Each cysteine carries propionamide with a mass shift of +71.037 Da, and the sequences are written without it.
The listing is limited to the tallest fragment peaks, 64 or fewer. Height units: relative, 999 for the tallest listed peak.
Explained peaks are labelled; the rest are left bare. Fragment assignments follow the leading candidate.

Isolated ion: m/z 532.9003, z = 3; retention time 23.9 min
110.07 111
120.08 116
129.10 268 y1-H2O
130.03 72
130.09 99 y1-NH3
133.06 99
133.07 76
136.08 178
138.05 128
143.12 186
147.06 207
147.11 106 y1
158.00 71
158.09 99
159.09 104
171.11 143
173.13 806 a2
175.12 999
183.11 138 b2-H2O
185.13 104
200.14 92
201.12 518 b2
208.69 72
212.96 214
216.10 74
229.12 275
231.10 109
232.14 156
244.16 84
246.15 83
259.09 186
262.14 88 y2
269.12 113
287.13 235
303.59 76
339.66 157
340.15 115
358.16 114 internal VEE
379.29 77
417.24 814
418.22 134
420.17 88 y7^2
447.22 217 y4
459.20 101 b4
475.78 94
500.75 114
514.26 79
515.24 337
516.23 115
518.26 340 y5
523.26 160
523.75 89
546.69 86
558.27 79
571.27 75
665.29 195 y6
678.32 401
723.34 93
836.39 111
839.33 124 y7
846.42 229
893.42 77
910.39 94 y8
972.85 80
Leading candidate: TVEEVEACM(ox)AGQDK
Certainty: secure, 99%
Modifications: oxidation on M9; Molecular formula: C63H105N17O27S2; Bonds covered: 9 of 13; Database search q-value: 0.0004; Organism: Bos taurus; Stretches of unproven order: T1-V2, V5-E6, G11-Q12

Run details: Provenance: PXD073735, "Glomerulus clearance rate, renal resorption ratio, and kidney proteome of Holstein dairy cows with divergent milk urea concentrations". The sample under study is from Bos taurus. Sample details: strain: German Holstein; material: kidney cortex and medulla; medium: total mixed ration, 15% crude protein. Protease: trypsin. Data were collected on Q Exactive HF.